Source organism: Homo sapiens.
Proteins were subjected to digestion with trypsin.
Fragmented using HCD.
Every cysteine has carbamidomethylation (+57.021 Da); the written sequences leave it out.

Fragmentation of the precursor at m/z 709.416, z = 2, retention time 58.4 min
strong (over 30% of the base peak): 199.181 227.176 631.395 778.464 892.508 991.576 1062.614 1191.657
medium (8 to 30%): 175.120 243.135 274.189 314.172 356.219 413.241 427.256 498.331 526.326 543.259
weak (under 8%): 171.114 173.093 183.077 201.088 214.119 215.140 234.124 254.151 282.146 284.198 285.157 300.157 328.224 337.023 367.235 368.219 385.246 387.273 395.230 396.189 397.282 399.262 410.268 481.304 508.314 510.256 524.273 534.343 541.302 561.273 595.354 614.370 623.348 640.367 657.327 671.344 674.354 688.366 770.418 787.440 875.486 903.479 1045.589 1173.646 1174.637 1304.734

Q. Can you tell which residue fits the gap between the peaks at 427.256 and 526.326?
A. The residue mass of valine (V) is 99.068, which matches the gap of 99.070.

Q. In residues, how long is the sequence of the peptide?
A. The peptide has 12 residues.

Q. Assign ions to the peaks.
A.
ion	m/z
y7	892.508
y5	631.395
a2	199.181
b2	227.176
y6	778.464
y10	1191.657
y8	991.576
y9	1062.614
b4	427.256
internal-LQ(deam)AV	413.241
b3	356.219
internal-LQ(deam)A	314.172
y1	175.120
b5	526.326
y2	274.189
a5	498.331
internal-LQ(deam)	243.135
internal-Q(deam)A	201.088
internal-Q(deam)AV	300.157
b6-NH3	623.348
b7	787.440
y4	534.343
y3	387.273
y7-NH3	875.486
y10-NH3	1174.637
b6	640.367
b7-NH3	770.418
a4	399.262
internal-VN	214.119
internal-LQ(deam)-CO	215.140
y5-NH3	614.370
internal-AVN	285.157
y9-NH3	1045.589
a3	328.224
b5-H2O	508.314
y11	1304.734
internal-AV	171.114
internal-Q(deam)A-CO	173.093

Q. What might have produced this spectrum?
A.
#1 ILQ(deam)AVNFPFLVR - 99%